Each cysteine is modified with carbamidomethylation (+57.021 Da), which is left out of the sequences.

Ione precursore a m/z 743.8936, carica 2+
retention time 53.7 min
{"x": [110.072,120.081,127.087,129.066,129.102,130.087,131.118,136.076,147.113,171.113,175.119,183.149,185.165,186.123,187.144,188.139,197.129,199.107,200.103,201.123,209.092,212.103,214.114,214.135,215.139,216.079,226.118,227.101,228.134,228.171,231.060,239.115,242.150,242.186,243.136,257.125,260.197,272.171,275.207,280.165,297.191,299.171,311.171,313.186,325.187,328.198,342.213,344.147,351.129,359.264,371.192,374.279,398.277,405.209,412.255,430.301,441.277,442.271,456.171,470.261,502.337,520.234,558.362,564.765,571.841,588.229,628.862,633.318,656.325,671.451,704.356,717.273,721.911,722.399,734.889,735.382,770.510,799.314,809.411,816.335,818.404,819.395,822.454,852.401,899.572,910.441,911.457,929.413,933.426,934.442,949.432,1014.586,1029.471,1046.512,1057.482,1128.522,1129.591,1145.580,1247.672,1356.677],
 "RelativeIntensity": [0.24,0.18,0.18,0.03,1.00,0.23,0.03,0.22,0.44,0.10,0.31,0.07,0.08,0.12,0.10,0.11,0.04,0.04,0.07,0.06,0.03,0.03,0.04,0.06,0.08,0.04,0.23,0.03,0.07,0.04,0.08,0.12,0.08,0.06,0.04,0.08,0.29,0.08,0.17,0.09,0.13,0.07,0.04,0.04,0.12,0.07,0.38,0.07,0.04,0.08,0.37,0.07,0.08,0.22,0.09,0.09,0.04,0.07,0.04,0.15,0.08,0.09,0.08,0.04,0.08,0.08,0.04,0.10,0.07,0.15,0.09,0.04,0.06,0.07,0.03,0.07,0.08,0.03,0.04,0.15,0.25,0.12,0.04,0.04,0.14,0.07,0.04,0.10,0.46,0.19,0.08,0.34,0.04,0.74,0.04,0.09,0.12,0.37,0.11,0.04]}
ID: DDNKDEVIQAVIK (prob. 0.99)
Modified residues: none
Precursor mass error: +3.5 ppm
Matched intensity: 35%
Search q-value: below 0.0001
Source protein: Enolase-phosphatase E1 (DPMN_088339, A0A9D4QWB2)
Protein's organism: Dreissena polymorpha
Observed mass: 1485.773 Da
Identified fragments:
mz,ion
129.10,y1-H2O
130.09,y1-NH3
147.11,y1
231.06,b2
242.19,y2-H2O
260.20,y2
299.17,internal-QAV
313.19,internal-IQA
344.15,internal-DEV
359.26,y3
412.26,internal-VIQA
430.30,y4
441.28,y8-H2O++
456.17,b4-NH3
470.26,internal-EVIQ
520.23,b9-H2O++
558.36,y5
564.77,b10++
571.84,y10++
588.23,b5
628.86,y11++
671.45,y6
717.27,b6
734.89,precursor-H2O++
735.38,precursor-NH3++
770.51,y7
799.31,b7-NH3
816.34,b7
899.57,y8
929.41,b8
1014.59,y9
1057.48,b9
1128.52,b10

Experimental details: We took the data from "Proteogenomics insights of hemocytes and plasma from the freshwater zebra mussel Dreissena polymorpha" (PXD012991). Sample source (organism): Dreissena polymorpha. The peptides result from digestion with trypsin. MS used: Q Exactive.